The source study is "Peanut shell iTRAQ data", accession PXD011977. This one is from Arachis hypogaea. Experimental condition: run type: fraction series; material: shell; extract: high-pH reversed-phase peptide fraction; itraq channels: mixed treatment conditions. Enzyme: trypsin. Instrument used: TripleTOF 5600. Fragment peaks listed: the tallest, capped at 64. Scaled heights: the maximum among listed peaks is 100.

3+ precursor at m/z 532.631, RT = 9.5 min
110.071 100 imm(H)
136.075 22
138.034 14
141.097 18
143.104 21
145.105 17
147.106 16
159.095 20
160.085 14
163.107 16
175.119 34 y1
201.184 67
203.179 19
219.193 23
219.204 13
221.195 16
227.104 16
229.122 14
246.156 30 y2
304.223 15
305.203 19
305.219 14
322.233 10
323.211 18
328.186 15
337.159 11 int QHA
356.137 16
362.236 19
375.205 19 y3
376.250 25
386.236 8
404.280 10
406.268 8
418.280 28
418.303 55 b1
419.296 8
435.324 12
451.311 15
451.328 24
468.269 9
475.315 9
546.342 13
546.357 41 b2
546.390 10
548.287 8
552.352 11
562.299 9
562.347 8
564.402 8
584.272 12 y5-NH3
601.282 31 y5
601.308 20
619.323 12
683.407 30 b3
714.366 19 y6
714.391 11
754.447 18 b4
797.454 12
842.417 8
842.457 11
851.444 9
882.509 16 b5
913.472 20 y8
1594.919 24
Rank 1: [+304.2054]-LQHAQLPEEAR
Probability: 0.99
Alternatives: -
Molecular formula: C62[13C]7H114N21[15N]O21
Intensity explained: 36%
Source protein: Clp R domain-containing protein (Ahy_A08g041178, A0A445C1V2)
Residues: 531-541